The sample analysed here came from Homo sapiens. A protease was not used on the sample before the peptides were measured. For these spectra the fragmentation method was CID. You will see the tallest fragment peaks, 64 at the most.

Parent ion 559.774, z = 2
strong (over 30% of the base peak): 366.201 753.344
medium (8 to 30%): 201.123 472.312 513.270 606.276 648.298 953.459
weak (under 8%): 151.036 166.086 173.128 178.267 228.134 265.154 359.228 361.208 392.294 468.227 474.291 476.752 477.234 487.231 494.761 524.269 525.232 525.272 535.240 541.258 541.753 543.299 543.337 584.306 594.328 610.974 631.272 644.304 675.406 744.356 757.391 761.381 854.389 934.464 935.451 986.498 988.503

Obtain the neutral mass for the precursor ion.
Take the m/z, subtract 1.00728, multiply what remains by 2, and you get 1117.533 Da.

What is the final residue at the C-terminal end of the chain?
Phenylalanine, F.

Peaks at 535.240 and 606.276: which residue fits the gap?
The gap equals 71.036 and corresponds to alanine (A), which has a residue mass of 71.037.

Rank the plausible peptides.
LYEEAFTVF
Assignment confidence: 99%

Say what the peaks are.
166.086 y1
173.128 int. TV-CO
201.123 int. TV
265.154 y2
366.201 y3
513.270 y4
535.240 b4
584.306 y5
606.276 b5
753.344 b6
854.389 b7
935.451 b8-H2O
953.459 b8
Likely co-fragmented peptide: AYNEGIINLL (2+), giving y3 359.228, y4 472.312, b6 648.298, b7 761.381, b9 988.503